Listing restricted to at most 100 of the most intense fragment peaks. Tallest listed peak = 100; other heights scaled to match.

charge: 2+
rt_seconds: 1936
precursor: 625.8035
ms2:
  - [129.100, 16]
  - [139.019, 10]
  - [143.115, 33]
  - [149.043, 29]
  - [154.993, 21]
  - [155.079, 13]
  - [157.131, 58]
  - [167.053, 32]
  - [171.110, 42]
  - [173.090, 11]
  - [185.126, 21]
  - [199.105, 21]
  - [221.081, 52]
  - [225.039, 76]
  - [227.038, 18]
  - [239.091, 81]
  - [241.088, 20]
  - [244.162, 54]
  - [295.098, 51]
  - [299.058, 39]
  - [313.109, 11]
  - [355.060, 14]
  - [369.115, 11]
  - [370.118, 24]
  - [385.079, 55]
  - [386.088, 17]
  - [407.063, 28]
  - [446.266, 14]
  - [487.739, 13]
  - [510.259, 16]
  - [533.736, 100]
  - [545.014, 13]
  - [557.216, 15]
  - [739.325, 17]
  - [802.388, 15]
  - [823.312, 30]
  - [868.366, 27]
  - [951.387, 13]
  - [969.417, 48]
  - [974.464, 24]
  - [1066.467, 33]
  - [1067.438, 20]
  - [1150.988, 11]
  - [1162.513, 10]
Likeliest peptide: ALPTENDEHPK
Estimated confidence: high
Modified residues: none
Chemical formula: C53H83N15O20
Calculated mass: 1249.5939 Da
Precursor error: -1.1 ppm
Bond coverage: 6 of 10
Precursor neutral mass: 1249.592 Da
Matched peaks:
- y2+, 244.162
- y4+, 510.259
- y6+, 739.325
- y7+, 868.366
- y8+, 969.417
- y9+, 1066.467
- y9++, 533.736
- b2+, 185.126
- y1-H2O+, 129.100
- y10-NH3+, 1162.513
- a2+, 157.131

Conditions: Recorded for this sample: organism: Nicotiana benthamiana. The peptides come from proteins digested with trypsin. The peptide ions were fragmented by HCD; the mass spectrometer was Orbitrap Exploris 480.